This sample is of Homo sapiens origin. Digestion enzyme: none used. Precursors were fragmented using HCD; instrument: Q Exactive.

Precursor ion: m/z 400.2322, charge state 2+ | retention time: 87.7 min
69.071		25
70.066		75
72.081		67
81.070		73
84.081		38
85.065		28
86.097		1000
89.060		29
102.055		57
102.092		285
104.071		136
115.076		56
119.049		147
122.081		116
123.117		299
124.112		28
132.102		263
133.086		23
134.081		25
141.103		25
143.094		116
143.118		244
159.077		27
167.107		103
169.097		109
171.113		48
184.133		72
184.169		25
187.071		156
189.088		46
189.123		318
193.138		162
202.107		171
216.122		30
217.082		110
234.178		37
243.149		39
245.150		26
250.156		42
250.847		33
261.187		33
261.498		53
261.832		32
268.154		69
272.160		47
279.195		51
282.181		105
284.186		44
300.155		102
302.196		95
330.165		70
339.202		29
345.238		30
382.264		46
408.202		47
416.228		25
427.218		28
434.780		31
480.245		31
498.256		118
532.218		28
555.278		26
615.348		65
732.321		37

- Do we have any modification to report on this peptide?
  None to report.

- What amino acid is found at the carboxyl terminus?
  Leucine or isoleucine (L/I)

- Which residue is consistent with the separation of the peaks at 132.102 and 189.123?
  Taking the difference yields 57.021, in agreement with glycine (G), residue mass 57.021.

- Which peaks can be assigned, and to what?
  {"immonium P": 70.066, "immonium L/I": 86.097, "immonium E": 102.055, "y1": 132.102, "y2-H2O": 171.113, "a2": 189.088, "y2": 189.123, "b2": 217.082, "internal-LPA": 282.181, "b3": 330.165, "internal-PALG": 339.202, "b4": 427.218, "b5-H2O": 480.245, "b5": 498.256}

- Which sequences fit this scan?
  1) SELPALGI - 0.98

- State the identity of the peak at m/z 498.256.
  At m/z 498.256 the ion is b5, which denotes the first 5 residues (SELPA), charge 1+.

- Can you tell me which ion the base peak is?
  Assignment for m/z 86.097: immonium L/I, i.e. the immonium ion of leucine or isoleucine.